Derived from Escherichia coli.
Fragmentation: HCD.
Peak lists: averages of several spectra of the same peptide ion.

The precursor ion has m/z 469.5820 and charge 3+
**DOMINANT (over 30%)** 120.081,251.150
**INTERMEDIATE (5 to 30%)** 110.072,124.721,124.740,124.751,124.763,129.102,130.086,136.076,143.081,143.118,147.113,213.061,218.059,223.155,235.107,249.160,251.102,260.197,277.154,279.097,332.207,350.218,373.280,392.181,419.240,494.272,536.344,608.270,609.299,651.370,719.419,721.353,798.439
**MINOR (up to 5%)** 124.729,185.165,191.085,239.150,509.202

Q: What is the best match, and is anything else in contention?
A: HLVSGDFDYLLK
Reliability: confident, 99%

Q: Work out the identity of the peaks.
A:
  110.072 immonium H
  120.081 immonium F
  129.102 y1-H2O
  130.086 y1-NH3
  136.076 immonium Y
  147.113 y1
  223.155 a2
  249.160 internal-YL-CO
  251.102 internal-DY-CO
  251.150 b2
  260.197 y2
  277.154 internal-YL
  279.097 internal-DY
  332.207 b3-H2O
  350.218 b3
  373.280 y3
  392.181 internal-DYL
  419.240 b4-H2O
  494.272 b5
  536.344 y4
  609.299 b6
  651.370 y5
  798.439 y6

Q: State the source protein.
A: Leucine-responsive regulatory protein (lrp, P0ACJ0), residues 107 to 118.

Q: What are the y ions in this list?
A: y1, y2, y3, y4, y5 and y6.

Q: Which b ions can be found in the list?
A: b2, b3, b5 and b6.

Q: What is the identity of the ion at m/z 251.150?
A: Assignment for m/z 251.150: b2, i.e. the first 2 residues (HL), charge 1+.